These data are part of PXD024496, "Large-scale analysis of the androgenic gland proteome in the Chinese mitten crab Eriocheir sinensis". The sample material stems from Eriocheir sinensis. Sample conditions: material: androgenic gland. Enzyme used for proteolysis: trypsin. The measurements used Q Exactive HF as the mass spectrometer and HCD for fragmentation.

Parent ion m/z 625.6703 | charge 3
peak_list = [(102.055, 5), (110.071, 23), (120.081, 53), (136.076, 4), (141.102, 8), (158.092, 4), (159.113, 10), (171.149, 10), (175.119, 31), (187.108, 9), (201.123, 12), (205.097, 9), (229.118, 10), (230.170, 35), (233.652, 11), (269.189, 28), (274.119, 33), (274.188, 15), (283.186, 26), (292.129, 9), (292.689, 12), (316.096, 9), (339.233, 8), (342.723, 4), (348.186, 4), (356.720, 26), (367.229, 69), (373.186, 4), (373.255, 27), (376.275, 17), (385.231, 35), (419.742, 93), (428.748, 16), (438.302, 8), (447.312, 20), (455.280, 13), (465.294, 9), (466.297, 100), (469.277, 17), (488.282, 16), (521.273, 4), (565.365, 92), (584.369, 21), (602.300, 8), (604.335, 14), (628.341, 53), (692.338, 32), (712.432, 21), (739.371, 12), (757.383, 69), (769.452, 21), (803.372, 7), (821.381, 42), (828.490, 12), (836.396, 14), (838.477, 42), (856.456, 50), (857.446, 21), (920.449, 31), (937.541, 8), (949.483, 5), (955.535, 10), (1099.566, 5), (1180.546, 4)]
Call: (+229.16)-HVVFGSVVEGM(+15.99)DVVR
Estimated confidence: 0.99
Mass error: -1.7 ppm
Source protein: Peptidyl-prolyl cis-trans isomerase (F5ANJ0)
Labelled peaks: y1 (175.119) | y2 (274.188) | y3 (373.255) | y4 (488.282) | y6 (692.338) | y7 (821.381) | y8 (920.449) | b1 (367.229) | b2 (466.297) | b2 2+ (233.652) | b3 (565.365) | b3 2+ (283.186) | b4 (712.432) | b4 2+ (356.720) | b5 (769.452) | b5 2+ (385.231) | b6 2+ (428.748) | y1-NH3 (158.092) | y6-CH4SO (628.341) | y7-CH4SO (757.383) | y7-H2O (803.372) | y8-CH4SO (856.456) | y11-CH4SO (1099.566) | b6-H2O (838.477) | b6-H2O 2+ (419.742) | b7-H2O (937.541) | b7-H2O 2+ (469.277) | a1 (339.233) | a2 (438.302) | p-CH4SO 3+ (604.335) | SV-CO internal (159.113) | SV internal (187.108) | VE-CO internal (201.123) | FG internal (205.097) | VE internal (229.118) | FGS-H2O internal (274.119) | FGS internal (292.129) | Imm-E (102.055) | Imm-H (110.071) | Imm-F (120.081) | intact tag (230.170)